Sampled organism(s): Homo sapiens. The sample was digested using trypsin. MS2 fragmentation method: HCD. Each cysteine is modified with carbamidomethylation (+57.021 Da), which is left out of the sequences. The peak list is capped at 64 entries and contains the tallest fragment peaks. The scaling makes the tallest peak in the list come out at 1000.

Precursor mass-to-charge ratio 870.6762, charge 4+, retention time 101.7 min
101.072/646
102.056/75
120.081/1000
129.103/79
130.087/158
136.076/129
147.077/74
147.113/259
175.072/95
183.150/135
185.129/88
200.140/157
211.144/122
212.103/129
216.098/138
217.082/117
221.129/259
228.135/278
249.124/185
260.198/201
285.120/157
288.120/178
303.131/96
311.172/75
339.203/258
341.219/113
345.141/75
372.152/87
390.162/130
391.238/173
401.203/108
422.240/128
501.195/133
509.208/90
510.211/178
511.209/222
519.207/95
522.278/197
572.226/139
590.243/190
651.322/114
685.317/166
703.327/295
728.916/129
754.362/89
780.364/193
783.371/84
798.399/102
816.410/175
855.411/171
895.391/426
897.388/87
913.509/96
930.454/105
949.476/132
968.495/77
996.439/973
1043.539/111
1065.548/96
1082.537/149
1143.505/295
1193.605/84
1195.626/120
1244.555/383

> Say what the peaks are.
m/z 101.07: Imm-Q
m/z 102.06: Imm-E
m/z 120.08: Imm-F
m/z 129.10: y1-18
m/z 130.09: y1-17
m/z 147.08: a2
m/z 147.11: y1
m/z 175.07: b2
m/z 183.15: int(PL-28)
m/z 185.13: int(AL)
m/z 200.14: int(LN-28)
m/z 211.14: int(PL)
m/z 216.10: int(SQ)
m/z 217.08: int(SE)
m/z 221.13: int(TF-28)
m/z 228.14: int(LN)
m/z 249.12: int(TF)
m/z 260.20: y2
m/z 285.12: b3-18
m/z 288.12: int(SEA)
m/z 303.13: b3
m/z 339.20: int(PLQ)
m/z 341.22: int(LLN)
m/z 345.14: int(QSE)
m/z 372.15: b4-18
m/z 390.16: b4
m/z 391.24: y3
m/z 401.20: int(SEAL)
m/z 501.20: b5-18
m/z 519.21: b5
m/z 522.28: y4
m/z 590.24: b6
m/z 651.32: y5
m/z 685.32: b7-18
m/z 703.33: b7
m/z 780.36: y6
m/z 783.37: y13-17^2+
m/z 798.40: b8-18
m/z 816.41: b8
m/z 895.39: y7
m/z 930.45: b9
m/z 949.48: b18^2+
m/z 996.44: y8
m/z 1043.54: b10
m/z 1143.51: y9
m/z 1244.56: y10

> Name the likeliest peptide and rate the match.
1) SSQSEALLNITNNGIHFAPLQTFTDEEMMIK (very strong, 99%)

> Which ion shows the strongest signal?
mz=120.081; ion=Imm-F; description=the immonium ion of phenylalanine